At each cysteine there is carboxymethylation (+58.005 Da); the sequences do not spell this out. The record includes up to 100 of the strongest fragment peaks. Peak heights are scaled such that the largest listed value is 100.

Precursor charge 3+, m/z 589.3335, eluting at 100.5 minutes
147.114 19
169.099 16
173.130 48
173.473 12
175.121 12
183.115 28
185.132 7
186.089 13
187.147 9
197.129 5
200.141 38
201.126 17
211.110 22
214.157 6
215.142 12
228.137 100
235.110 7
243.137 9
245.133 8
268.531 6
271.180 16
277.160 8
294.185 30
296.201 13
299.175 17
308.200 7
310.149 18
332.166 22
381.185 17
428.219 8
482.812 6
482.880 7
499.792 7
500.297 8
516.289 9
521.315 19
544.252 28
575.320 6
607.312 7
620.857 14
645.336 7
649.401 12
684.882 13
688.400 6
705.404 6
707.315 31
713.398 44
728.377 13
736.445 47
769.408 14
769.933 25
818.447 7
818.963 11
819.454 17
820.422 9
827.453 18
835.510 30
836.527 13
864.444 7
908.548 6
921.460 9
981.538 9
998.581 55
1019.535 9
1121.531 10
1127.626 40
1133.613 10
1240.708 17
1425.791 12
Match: INIGGALEYVSKNIFK (prob. 0.99)
Modified residues: none
Calculated monoisotopic mass: 1764.9774 Da
Precursor error: +0.7 ppm
Bond coverage: 11 of 15
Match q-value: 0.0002
Observed mass: 1764.979 Da
Residues whose order the peaks leave open: I1-N2, G5-A6, S11-K12, N13-I14
What each peak is: y1 = 147.114 | internal AL = 185.132 | internal GGA = 186.089 | a2 = 200.141 | b2-NH3 = 211.110 | internal LE-CO = 215.142 | b2 = 228.137 | internal LE = 243.137 | y2-NH3 = 277.160 | y2 = 294.185 | internal IGGA = 299.175 | y8++ = 499.792 | y8++ isotope = 500.297 | y4 = 521.315 | y10++ = 620.857 | y12++ = 684.882 | y13++ = 713.398 | y6 = 736.445 | y14++ = 769.933 | y15-NH3++ = 818.447 | y7 = 835.510 | y8 = 998.581 | y9 = 1127.626 | y10 = 1240.708 | y13 = 1425.791

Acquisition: Sample: Sus scrofa. The study compares the proteomes of decellularized extracellular matrix (dECM) biomaterials from two porcine tissue sources. Native vocal fold tissue, vocal fold dECM, and a commercial small intestinal submucosa dECM were each analysed in six runs. Sample conditions: material: small intestinal submucosa; treatment: decellularized (commercial). Cleavage enzyme: trypsin. Mass spectrometer used: Orbitrap Fusion.